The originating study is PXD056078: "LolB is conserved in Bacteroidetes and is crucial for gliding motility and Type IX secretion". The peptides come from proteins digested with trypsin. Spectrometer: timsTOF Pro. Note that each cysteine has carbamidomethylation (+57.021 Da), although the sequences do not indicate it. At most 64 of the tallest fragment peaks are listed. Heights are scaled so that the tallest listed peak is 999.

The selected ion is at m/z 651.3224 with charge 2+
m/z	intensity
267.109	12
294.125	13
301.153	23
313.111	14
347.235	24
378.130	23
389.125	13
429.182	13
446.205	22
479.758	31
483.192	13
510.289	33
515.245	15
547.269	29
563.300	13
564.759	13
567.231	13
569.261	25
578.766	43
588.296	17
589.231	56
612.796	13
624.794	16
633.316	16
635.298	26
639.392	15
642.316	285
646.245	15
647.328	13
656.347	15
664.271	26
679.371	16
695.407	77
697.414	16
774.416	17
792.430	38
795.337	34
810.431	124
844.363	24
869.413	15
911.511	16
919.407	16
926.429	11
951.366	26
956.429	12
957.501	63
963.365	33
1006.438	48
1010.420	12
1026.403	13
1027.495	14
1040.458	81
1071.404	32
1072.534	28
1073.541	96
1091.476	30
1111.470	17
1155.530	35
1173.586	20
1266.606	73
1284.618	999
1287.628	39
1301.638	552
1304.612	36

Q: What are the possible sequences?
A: QTDFDGKYSIK (confidence 0.99)

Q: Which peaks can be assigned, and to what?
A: 347.235 y3; 510.289 y4; 695.407 y6; 810.431 y7; 957.501 y8; 1072.534 y9; 1173.586 y10; 1155.530 b10; 792.430 y7-H2O; 589.231 b5-H2O; 646.245 b6-H2O; 569.261 b10-H2O++; 642.316 precursor-H2O++; 1301.638 precursor; 378.130 DFD internal

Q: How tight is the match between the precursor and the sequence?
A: Calc. m/z 651.3222, error +0.2 ppm.

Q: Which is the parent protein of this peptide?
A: SusC/RagA family protein (BKM63_03350, A0A1J7BY85), residues 54 to 64.